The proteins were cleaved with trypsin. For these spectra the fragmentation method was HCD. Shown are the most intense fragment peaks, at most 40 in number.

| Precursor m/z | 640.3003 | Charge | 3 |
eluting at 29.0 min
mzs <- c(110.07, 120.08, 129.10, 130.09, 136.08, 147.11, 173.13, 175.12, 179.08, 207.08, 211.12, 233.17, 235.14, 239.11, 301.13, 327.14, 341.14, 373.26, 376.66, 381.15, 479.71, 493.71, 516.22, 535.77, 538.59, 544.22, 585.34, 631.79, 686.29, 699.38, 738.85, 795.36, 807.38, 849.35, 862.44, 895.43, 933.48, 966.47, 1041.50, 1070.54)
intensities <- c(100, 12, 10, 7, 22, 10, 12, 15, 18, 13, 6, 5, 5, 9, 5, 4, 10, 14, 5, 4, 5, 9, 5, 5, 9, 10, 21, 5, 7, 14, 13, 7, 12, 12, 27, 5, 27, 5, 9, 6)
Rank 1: (+43.01)-YVHGGEYHAYNPDVVR (confidence 0.85)
Modifications: carbamylation on the N-terminus
Molecular formula: C86H119N25O26
Share of listed intensity explained: 71%
Backbone bonds with an ion: 11 of 15
Neutral mass: 1917.879 Da
Residues whose order the peaks leave open: G4-E6, P12-D13
Peaks accounted for: 175.12 y1; 373.26 y3; 585.34 y5; 699.38 y6; 862.44 y7; 933.48 y8; 1070.54 y9; 535.77 y9++; 738.85 y13++; 807.38 y14++; 538.59 y14+++; 207.08 b1; 686.29 b6; 849.35 b7; 493.71 b8++; 179.08 a1; 301.13 int YH; 381.15 int HGGE; 110.07 imm H; 136.08 imm Y